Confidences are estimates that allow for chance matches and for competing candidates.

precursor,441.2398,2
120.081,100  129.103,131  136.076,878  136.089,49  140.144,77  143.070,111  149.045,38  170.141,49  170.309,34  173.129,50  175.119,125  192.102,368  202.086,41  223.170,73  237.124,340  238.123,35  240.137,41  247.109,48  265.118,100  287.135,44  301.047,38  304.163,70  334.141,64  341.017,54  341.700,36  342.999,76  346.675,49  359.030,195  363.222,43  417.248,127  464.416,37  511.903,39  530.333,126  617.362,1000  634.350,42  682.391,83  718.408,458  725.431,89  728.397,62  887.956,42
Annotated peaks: 617.362 -> y5; 136.076 -> Y immonium; 718.408 -> y6; 237.124 -> a2; 417.248 -> y3; 530.333 -> y4; 175.119 -> y1; 265.118 -> b2; 304.163 -> y2; 334.141 -> b3-18; 247.109 -> b2-18; 287.135 -> y2-17
ID: YTSLIER
Match confidence: 99%
Modifications: none; Monoisotopic mass: 880.4654 Da; Error: -0.4 ppm; Cleavages seen: 6 of 6; Precursor neutral mass: 880.465 Da; Residues whose order the peaks leave open: none

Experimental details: Proteolytic enzyme: trypsin. Fragmentation was carried out by HCD, with LTQ Orbitrap Elite as the instrument.